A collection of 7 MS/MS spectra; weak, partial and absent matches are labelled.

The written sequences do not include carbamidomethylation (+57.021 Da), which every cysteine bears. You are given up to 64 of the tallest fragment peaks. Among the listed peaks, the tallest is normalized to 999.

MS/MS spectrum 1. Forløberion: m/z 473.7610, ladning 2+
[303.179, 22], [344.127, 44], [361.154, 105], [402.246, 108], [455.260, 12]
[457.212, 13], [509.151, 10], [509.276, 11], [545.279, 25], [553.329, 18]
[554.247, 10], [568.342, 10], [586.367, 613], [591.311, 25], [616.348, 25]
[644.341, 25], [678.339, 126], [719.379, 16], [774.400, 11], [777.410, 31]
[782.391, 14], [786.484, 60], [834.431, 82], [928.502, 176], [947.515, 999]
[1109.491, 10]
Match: CK[Lactyl]LAVQR
Match confidence: 75%
Competing matches: n/a
Marked peaks: y2 303.179, y3 402.246, y5 586.367, y6 786.484, b2 361.154, b4 545.279, b5 644.341, b2-NH3 344.127, b3-NH3 457.212, a5 616.348

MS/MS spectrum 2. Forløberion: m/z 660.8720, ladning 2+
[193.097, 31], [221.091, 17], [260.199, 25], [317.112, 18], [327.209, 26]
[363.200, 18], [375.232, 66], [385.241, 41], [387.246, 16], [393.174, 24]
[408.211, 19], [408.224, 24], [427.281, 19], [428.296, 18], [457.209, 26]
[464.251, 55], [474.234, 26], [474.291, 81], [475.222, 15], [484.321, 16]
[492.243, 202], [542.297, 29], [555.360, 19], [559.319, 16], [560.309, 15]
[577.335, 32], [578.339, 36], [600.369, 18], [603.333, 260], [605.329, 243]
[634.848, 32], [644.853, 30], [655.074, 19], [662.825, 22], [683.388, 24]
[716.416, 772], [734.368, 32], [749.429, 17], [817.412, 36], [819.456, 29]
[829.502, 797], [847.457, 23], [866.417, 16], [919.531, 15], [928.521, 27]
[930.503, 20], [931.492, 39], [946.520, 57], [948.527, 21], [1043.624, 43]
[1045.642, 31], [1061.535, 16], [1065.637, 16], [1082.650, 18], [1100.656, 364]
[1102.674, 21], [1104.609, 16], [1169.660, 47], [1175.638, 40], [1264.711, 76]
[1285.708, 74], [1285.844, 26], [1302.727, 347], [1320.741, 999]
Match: GYGK[hydroxyisobutyryl]ILEVDLK
Match confidence: 90%
Competing matches: n/a
Modified residues: hydroxyisobutyrylation on K4 | Calculated mass: 1319.7337 Da | From protein: Serine/arginine-rich splicing factor 4 (Srsf4, Q8VE97) | Location: 24-34 | Order not shown by the fragments: G1-Y2, L10-K11
Marked peaks: y2 260.199, y4 474.291, y5 603.333, y6 716.416, y7 829.502, y8 1043.624, y9 1100.656, b2 221.091, b4 492.243, b5 605.329, b7 847.457, b8 946.520, y9-H2O 1082.650, b4-H2O 474.234, b4-NH3 475.222, b8-H2O 928.521, a2 193.097, a4 464.251, a5 577.335, a7 819.456, precursor 1320.741, int. GK[hydroxyisobutyryl]I 385.241

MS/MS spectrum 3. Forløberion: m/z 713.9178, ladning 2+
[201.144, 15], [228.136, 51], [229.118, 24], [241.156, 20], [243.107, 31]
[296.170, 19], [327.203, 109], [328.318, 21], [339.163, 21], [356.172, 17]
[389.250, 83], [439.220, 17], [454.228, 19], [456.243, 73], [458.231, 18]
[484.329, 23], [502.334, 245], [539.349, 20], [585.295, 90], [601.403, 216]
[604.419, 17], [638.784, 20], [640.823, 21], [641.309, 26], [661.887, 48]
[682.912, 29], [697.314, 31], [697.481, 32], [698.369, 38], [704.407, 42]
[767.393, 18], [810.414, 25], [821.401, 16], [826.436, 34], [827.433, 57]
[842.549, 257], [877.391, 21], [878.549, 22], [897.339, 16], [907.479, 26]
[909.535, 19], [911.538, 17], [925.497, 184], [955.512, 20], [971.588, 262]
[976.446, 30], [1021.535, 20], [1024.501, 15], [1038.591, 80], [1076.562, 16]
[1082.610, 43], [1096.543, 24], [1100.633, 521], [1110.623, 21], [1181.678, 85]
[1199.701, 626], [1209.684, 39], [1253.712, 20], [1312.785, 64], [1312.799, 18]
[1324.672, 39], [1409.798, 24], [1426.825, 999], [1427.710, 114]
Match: NIVEEQLVLK[hydroxyisobutyryl]R
Match confidence: 90%
Competing matches: n/a
Modified residues: hydroxyisobutyrylation on K10 | Calculated mass: 1425.8191 Da | From protein: Complex I assembly factor ACAD9, mitochondrial (Acad9, Q8JZN5) | Location: 526-536 | Order not shown by the fragments: Q6-L7, K10-R11
Marked peaks: y2 389.250, y3 502.334, y4 601.403, y6 842.549, y7 971.588, y8 1100.633, y9 1199.701, y10 1312.785, b2 228.136, b3 327.203, b4 456.243, b5 585.295, b7 826.436, b8 925.497, b9 1038.591, y8-H2O 1082.610, y9-H2O 1181.678, b4-NH3 439.220, b8-H2O 907.479, precursor 1426.825, int. VE 229.118

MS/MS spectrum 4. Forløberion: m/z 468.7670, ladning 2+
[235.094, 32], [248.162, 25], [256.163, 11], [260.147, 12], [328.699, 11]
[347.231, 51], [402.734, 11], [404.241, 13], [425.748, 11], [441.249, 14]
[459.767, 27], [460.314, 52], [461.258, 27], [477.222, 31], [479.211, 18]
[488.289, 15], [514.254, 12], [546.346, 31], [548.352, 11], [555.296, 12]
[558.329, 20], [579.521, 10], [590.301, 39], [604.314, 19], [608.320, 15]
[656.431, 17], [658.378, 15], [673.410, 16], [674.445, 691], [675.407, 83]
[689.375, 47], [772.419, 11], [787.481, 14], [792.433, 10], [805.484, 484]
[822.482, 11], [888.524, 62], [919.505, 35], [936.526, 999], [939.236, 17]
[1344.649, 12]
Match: MMK[hydroxyisobutyryl]LVTK
Match confidence: 90%
Competing matches: n/a
Modified residues: hydroxyisobutyrylation on K3 | Calculated mass: 935.5184 Da | From protein: Retinoid-inducible serine carboxypeptidase (Scpep1, Q920A5) | Location: 444-450 | Order not shown by the fragments: T6-K7
Marked peaks: y2 248.162, y3 347.231, y4 460.314, y5 674.445, y6 805.484, b3 477.222, b4 590.301, b5 689.375, y5-H2O 656.431, y6-H2O 787.481, b6-H2O 772.419, a2 235.094, precursor-H2O^2 459.767, precursor 936.526, int. MK[hydroxyisobutyryl]LV 558.329

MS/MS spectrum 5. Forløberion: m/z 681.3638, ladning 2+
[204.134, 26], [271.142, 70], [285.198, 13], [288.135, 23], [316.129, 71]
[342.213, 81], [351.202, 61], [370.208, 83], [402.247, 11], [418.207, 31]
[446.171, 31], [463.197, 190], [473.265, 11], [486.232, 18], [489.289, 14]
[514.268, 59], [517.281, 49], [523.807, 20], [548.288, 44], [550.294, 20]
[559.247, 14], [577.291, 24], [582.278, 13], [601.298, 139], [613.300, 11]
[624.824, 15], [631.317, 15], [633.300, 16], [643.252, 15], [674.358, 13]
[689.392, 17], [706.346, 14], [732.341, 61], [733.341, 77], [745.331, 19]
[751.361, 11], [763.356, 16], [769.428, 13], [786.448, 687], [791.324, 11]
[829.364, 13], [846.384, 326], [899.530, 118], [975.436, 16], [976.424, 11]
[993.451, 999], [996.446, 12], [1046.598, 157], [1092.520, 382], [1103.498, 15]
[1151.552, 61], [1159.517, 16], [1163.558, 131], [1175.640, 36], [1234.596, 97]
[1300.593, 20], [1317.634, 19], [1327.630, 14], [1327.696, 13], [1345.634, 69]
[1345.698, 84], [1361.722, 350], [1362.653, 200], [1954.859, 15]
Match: WEFIPSK[Lactyl]NLR
Match confidence: 85%
Competing matches: n/a
Modified residues: lactylation on K7 | Calculated mass: 1360.7139 Da | From protein: V-type proton ATPase catalytic subunit A (Atp6v1a, P50516) | Location: 133-142 | Order not shown by the fragments: S6-K7, N8-R10
Marked peaks: y3 402.247, y5 689.392, y6 786.448, y7 899.530, y8 1046.598, y8^2 523.807, y9 1175.640, b2 316.129, b3 463.197, y6-NH3 769.428, a2 288.135, precursor 1361.722

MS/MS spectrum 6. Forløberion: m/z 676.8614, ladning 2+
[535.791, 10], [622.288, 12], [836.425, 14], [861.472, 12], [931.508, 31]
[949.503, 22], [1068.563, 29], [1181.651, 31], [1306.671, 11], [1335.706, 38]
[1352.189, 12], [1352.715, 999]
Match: GNIHAEK[hydroxyisobutyryl]IQEK
Match confidence: 40%
Competing matches: n/a
Marked peaks: y7 931.508, y8 1068.563, y9 1181.651, b6 622.288, b7 836.425, b8 949.503, precursor 1352.715

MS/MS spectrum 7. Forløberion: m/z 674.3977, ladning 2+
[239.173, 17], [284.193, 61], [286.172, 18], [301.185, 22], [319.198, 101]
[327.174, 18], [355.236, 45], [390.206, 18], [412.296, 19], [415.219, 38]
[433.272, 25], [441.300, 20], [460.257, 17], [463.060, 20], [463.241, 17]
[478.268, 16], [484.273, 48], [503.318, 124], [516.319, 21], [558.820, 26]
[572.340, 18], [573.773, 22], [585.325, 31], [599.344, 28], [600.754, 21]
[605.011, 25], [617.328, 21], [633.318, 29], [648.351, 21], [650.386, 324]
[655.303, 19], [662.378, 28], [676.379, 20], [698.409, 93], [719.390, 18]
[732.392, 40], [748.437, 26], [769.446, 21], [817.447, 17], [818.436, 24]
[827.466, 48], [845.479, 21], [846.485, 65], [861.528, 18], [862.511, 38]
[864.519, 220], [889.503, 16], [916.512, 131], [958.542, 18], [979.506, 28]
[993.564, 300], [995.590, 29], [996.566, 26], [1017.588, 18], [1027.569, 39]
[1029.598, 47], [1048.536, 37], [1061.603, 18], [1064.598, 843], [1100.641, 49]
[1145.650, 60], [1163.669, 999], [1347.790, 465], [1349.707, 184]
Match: AIVAEK[hydroxyisobutyryl]FAIATK
Match confidence: 90%
Competing matches: n/a
Modified residues: hydroxyisobutyrylation on K6 | Calculated mass: 1346.7810 Da | From protein: Conserved oligomeric Golgi complex subunit 4 (Cog4, Q8R1U1) | Location: 197-208 | Order not shown by the fragments: A1-I2, T11-K12
Marked peaks: y3 319.198, y5 503.318, y6 650.386, y7 864.519, y8 993.564, y9 1064.598, y10 1163.669, b3 284.193, b4 355.236, b5 484.273, b6 698.409, b7 845.479, b8 916.512, b9 1029.598, b10 1100.641, y3-H2O 301.185, y10-H2O 1145.650, b7-H2O 827.466, precursor 1347.790, int. AEK[hydroxyisobutyryl] 415.219

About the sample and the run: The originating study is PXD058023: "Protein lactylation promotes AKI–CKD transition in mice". The sample under study is from Mus musculus. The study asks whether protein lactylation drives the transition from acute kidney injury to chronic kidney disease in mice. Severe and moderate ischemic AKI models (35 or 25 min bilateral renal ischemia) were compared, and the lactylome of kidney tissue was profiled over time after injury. The proteins underwent trypsin digestion. The mass spectrometer used for acquisition was timsTOF Pro. Multiply charged fragments may be listed at their singly charged m/z, since the data were charge-deconvoluted.